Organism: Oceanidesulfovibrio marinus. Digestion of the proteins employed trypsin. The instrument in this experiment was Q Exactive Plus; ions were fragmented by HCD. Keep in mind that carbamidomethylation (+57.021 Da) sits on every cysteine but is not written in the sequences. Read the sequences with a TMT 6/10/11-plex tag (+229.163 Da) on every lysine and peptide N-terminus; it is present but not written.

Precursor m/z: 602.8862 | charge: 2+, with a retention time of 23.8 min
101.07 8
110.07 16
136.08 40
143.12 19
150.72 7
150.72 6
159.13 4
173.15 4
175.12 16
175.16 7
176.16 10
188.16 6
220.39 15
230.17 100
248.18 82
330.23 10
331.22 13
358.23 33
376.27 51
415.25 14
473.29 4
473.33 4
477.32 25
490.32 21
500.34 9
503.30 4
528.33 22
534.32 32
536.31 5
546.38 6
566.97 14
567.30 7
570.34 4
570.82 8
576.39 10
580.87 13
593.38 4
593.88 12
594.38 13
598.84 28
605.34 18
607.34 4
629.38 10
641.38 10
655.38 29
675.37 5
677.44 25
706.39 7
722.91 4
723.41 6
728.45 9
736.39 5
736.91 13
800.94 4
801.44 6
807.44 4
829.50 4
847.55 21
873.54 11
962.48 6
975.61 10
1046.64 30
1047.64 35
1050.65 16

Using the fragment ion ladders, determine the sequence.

For precursor m/z 602.8862 and charge 2+: neutral mass 1203.758 Da.

In the y series, reading runs from the C-terminus and begins at water plus a proton (19.018):
y1 376.27: +357.25 = K(+229.16)
y2 477.32: +101.05 = T
y3 576.39: +99.07 = V
y4 677.44: +101.05 = T
y6 847.55: +170.11 = maybe A + V, or G + L/I; order not shown
MH+ exceeds the last y ion by 357.22, corresponding to Q with the terminal +229.16

b series, read from the N-terminus, beginning at a proton (1.007):
b1 358.23: +357.22 = Q with the terminal +229.16
b2 415.25: +57.02 = G
b3 528.33: +113.08 = L/I
b4 629.38: +101.05 = T
b5 728.45: +99.07 = V
b6 829.50: +101.05 = T
Last b ion to MH+ minus water: 357.25 = K(+229.16)

Match = QGITVTK, mass (calc.) = 1203.759 Da. Telling L from I takes more than these masses.

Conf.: 99%
Marked peaks: immonium Q (101.07), intact tag (230.17), a1 (330.23), b1 (358.23), y1 (376.27), b2 (415.25), y2 (477.32), a3 (500.34), b3 (528.33), y3 (576.39), precursor-H2O^2 (593.88), precursor-NH3^2 (594.38), b4 (629.38), y4 (677.44), b5 (728.45), b6 (829.50), y6 (847.55)